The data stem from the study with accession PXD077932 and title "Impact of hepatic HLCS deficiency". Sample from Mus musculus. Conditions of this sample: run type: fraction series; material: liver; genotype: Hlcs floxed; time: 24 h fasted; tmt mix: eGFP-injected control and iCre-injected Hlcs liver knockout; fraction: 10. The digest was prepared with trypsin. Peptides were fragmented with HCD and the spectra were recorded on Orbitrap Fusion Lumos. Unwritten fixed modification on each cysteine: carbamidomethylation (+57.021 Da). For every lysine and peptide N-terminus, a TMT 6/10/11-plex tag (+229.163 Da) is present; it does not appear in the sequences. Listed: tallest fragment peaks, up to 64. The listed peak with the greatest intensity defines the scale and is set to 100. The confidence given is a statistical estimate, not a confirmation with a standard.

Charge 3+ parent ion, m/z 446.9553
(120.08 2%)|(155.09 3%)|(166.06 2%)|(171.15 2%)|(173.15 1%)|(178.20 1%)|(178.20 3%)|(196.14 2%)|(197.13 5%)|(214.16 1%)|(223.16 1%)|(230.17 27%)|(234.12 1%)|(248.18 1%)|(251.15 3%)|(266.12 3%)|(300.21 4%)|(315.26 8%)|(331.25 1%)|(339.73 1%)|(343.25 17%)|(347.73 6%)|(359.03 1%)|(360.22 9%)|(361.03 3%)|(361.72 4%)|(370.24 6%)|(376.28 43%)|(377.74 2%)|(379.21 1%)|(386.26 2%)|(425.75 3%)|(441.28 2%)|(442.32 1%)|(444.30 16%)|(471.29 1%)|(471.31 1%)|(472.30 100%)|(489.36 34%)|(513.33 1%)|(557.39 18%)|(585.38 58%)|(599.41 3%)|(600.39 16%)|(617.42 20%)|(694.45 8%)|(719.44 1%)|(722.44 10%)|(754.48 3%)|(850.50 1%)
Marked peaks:
376.28 → y1+ +K
489.36 → y2+ +L
617.42 → y3+ +Q
754.48 → y4+ +H
377.74 → y4++
343.25 → b1+ +L
472.30 → b2+ +E
585.38 → b3+ +L
722.44 → b4+ +H
361.72 → b4++
850.50 → b5+ +Q
425.75 → b5++
599.41 → y3-H2O+
600.39 → y3-NH3+
315.26 → a1+
444.30 → a2+
557.39 → a3+
694.45 → a4+
441.28 → parent-NH3+++
223.16 → int. LH-CO
251.15 → int. LH
266.12 → int. HQ
379.21 → int. LHQ
230.17 → cleaved tag
Interpretation: LELHQLK (very high)
Modified residues: only the fixed ones | Intensity explained: 86% | Backbone bonds with an ion: 6 of 6 | Neutral mass: 1337.844 Da | Order not fixed by the main ion series: none